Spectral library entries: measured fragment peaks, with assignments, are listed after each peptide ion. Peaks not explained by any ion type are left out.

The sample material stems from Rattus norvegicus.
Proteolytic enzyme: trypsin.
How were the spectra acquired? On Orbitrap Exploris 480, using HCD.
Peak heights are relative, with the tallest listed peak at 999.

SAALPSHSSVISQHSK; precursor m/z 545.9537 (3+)
1) mass=110.071, height=217 imm(H)
2) mass=129.103, height=66 y1-H2O
3) mass=131.082, height=714 a2
4) mass=147.114, height=51 y1
5) mass=157.133, height=106 internal AL-CO
6) mass=159.076, height=565 b2
7) mass=185.092, height=98 internal PS
8) mass=185.129, height=39 internal AL
9) mass=225.099, height=52 internal SH
10) mass=230.113, height=510 b3
11) mass=234.146, height=46 y2
12) mass=304.142, height=36 internal PSH-H2O
13) mass=322.153, height=31 internal PSH
14) mass=371.203, height=67 y3
15) mass=409.183, height=35 internal PSHS
16) mass=496.215, height=28 internal PSHSS
17) mass=499.261, height=27 y4
18) mass=555.288, height=188 y10²⁺
19) mass=586.297, height=138 y5
20) mass=589.803, height=38 y11-H2O²⁺
21) mass=595.288, height=50 internal PSHSSV
22) mass=598.803, height=115 y11²⁺
23) mass=638.328, height=182 y12-H2O²⁺
24) mass=647.331, height=999 y12²⁺
25) mass=699.379, height=106 y6
26) mass=703.874, height=194 y13²⁺
27) mass=730.394, height=31 y14-H2O²⁺
28) mass=730.891, height=36 y14-H2O²⁺ isotope
29) mass=739.391, height=280 y14²⁺
30) mass=774.909, height=32 y15²⁺
31) mass=798.448, height=30 y7
32) mass=885.478, height=87 y8
33) mass=937.476, height=38 b10
34) mass=954.510, height=30 y9-H2O
35) mass=972.513, height=162 y9
36) mass=1109.578, height=30 y10
37) mass=1196.606, height=29 y11
38) mass=1293.672, height=55 y12
Match probability: 0.99

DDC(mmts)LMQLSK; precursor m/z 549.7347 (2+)
1) mass=129.102, height=264 y1-H2O
2) mass=130.086, height=167 y1-NH3
3) mass=147.113, height=306 y1
4) mass=203.066, height=555 a2
5) mass=231.061, height=860 b2
6) mass=234.145, height=386 y2
7) mass=347.228, height=294 y3
8) mass=352.064, height=64 a3
9) mass=373.191, height=155 internal LMQ
10) mass=380.058, height=383 b3
11) mass=458.262, height=160 y4-NH3
12) mass=475.288, height=224 y4
13) mass=493.141, height=93 b4
14) mass=522.188, height=68 internal C(mmts)LMQ
15) mass=606.328, height=999 y5
16) mass=701.395, height=109 y6-H2O
17) mass=719.412, height=483 y6
18) mass=868.409, height=582 y7
Match probability: 0.99

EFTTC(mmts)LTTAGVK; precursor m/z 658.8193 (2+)
1) mass=120.081, height=999 imm(F)
2) mass=129.102, height=441 y1-H2O
3) mass=130.086, height=235 y1-NH3
4) mass=147.113, height=468 y1
5) mass=249.124, height=816 a2
6) mass=259.109, height=140 b2-H2O
7) mass=277.118, height=250 b2
8) mass=360.155, height=187 b3-H2O
9) mass=576.337, height=473 y6
10) mass=689.420, height=476 y7
11) mass=838.416, height=775 y8
12) mass=939.464, height=557 y9
13) mass=1040.513, height=656 y10
Match probability: 0.99

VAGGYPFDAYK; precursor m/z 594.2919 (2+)
1) mass=120.081, height=373 imm(F)
2) mass=129.102, height=216 y1-H2O
3) mass=130.086, height=124 y1-NH3
4) mass=136.076, height=843 imm(Y)
5) mass=143.118, height=726 a2
6) mass=147.113, height=275 y1
7) mass=171.113, height=493 b2
8) mass=228.134, height=87 b3
9) mass=285.156, height=95 b4
10) mass=349.148, height=87 internal AGGY
11) mass=360.156, height=146 internal PFD
12) mass=370.683, height=96 y6²⁺
13) mass=381.213, height=108 y3
14) mass=431.191, height=134 internal PFDA
15) mass=496.239, height=89 y4
16) mass=585.283, height=115 precursor-H2O²⁺
17) mass=740.361, height=999 y6
18) mass=878.404, height=209 b9
19) mass=903.430, height=101 y7
20) mass=960.452, height=105 y8
21) mass=1017.468, height=748 y9
22) mass=1088.505, height=384 y10
Match probability: 0.99

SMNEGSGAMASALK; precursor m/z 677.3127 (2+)
1) mass=129.102, height=84 y1-H2O
2) mass=130.086, height=52 y1-NH3
3) mass=147.113, height=159 y1
4) mass=191.085, height=571 a2
5) mass=212.103, height=190 internal ASA-H2O
6) mass=216.098, height=162 internal SGA
7) mass=219.080, height=307 b2
8) mass=230.113, height=82 internal ASA
9) mass=260.197, height=78 y2
10) mass=331.234, height=71 y3
11) mass=333.123, height=157 b3
12) mass=418.266, height=137 y4
13) mass=462.163, height=72 b4
14) mass=489.303, height=146 y5
15) mass=559.764, height=48 y12-NH3²⁺
16) mass=620.345, height=198 y6
17) mass=691.383, height=116 y7
18) mass=748.401, height=399 y8
19) mass=835.434, height=310 y9
20) mass=874.445, height=63 y10-H2O
21) mass=892.455, height=999 y10
22) mass=1003.490, height=71 y11-H2O
23) mass=1021.497, height=311 y11
24) mass=1118.510, height=112 y12-NH3
25) mass=1135.542, height=382 y12
Match probability: 0.99